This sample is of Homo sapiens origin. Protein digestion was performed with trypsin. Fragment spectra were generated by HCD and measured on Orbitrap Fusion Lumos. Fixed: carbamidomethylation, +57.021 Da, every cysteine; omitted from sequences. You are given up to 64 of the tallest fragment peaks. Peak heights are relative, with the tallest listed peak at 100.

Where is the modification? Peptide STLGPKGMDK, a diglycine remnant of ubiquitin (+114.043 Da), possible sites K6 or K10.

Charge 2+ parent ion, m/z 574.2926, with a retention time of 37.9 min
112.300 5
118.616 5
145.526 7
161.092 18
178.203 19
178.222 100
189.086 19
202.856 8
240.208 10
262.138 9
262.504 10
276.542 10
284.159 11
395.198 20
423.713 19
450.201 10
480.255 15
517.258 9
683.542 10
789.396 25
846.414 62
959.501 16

Modified at K6: STLGPK[GG]GMDK. With the modification on K6 there is a fit to y2 at 262.138 and y4 at 450.201; with it on K10 there is not.

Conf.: almost certain
Assigned peaks: a2 at 161.092; b2 at 189.086; y2 at 262.138; b3-H2O at 284.159; y6++ at 395.198; y7++ at 423.713; y4 at 450.201; y8++ at 480.255; y6 at 789.396; y7 at 846.414; y8 at 959.501